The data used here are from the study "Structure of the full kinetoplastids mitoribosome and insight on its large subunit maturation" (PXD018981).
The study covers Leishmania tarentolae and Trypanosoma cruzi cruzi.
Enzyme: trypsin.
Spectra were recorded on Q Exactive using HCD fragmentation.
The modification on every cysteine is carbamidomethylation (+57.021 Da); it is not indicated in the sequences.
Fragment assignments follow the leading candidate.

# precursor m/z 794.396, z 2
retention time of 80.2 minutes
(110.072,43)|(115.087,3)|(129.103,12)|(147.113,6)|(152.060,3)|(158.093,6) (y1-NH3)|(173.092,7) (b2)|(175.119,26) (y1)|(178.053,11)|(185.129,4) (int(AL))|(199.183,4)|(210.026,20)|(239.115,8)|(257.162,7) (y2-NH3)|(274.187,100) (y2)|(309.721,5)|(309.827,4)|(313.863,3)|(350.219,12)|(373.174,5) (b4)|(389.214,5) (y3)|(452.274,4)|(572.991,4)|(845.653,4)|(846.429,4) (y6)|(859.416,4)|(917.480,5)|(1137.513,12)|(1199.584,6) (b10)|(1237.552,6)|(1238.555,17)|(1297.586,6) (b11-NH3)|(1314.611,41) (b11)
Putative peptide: TAEALQQRWDDVR (0.99)
Modifications: none
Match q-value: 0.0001
Protein's organism: Leishmania tarentolae
Measured neutral mass: 1586.777 Da
Order not fixed by the main ion series: T1-A2, E3-A4, L5-Q7, R8-D10